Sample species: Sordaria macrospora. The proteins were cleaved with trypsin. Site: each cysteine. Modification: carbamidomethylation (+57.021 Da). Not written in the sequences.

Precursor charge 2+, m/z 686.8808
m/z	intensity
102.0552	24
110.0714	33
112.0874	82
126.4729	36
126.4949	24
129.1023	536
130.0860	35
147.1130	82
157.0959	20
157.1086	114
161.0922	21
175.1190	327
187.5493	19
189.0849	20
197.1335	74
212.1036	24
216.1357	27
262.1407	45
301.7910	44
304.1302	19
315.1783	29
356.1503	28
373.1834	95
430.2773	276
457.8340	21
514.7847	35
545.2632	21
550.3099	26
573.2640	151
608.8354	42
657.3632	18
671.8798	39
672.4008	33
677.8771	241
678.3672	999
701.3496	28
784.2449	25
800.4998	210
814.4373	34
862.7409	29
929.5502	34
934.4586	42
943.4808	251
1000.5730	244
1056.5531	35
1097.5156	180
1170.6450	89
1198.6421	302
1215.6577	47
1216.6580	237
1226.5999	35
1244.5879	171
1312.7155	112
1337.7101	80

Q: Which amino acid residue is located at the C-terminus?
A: That is arginine (R).

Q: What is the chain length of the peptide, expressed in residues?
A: It has 12 residues.

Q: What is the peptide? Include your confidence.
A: RSEAEKIEIAAR (0.99)

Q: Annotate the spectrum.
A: immonium E at 102.06, immonium R-NH3 at 112.09, y_1-H2O at 157.11, y_1 at 175.12, b_3-NH3 at 356.15, b_3 at 373.18, y_4 at 430.28, b_5 at 573.26, y_11^2+ at 608.84, y_6 at 672.40, parent-H2O^2+ at 677.88, parent-NH3^2+ at 678.37, b_6 at 701.35, y_7 at 800.50, b_7 at 814.44, y_8 at 929.55, b_8 at 943.48, y_9 at 1000.57, b_9 at 1056.55, a_11 at 1170.65, b_11 at 1198.64, y_11 at 1216.66